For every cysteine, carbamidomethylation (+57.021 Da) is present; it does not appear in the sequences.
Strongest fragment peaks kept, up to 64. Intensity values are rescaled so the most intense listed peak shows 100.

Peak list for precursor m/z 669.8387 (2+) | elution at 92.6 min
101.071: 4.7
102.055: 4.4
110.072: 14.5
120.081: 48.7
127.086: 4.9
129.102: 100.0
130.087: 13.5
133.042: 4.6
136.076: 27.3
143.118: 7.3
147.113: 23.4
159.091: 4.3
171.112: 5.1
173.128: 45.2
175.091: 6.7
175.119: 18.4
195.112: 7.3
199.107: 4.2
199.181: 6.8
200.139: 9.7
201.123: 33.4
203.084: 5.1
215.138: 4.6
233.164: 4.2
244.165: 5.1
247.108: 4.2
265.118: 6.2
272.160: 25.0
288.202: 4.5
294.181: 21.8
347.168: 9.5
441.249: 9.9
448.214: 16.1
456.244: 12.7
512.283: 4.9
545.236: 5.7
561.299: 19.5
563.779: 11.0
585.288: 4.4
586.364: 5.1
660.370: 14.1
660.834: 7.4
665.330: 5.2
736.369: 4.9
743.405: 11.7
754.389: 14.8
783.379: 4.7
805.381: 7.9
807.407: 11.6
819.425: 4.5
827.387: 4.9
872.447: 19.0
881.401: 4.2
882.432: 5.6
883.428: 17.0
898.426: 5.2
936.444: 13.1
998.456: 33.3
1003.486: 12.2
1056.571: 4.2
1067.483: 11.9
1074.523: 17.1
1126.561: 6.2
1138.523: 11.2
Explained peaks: 147.113: y1; 294.181: y2; 441.249: y3; 512.283: y4; 754.389: y7; 883.428: y8; 998.456: y9; 1126.561: y10; 563.779: y10 2+; 456.244: b4; 585.288: b5; 827.387: b8; 898.426: b9; 129.102: y1-H2O; 130.087: y1-NH3; 195.112: b2-H2O; 881.401: b9-NH3; 660.834: precursor-H2O 2+; 102.055: immonium E; 120.081: immonium F
Best hit: (fo)-IAKDEGANAFFK, 0.85
Elemental formula: C61H91N15O19 | Theoretical neutral mass: 1337.6616 Da | Intensity explained: 43% | Bond coverage: 8 of 11 | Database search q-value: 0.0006 | Protein: ADP/ATP translocase 1 (Slc25a4, P48962) | Protein positions: 261-272 | Protein's organism: Mus musculus | Order not fixed by the main ion series: I1-A2, G6-N8

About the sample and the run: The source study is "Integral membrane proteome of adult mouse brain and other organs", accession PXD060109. The origin of the sample is Mus musculus. Sample details: genotype: wild type; material: lung; extract: integral membrane fraction (carbonate-extracted); time: adult. The digestion used trypsin.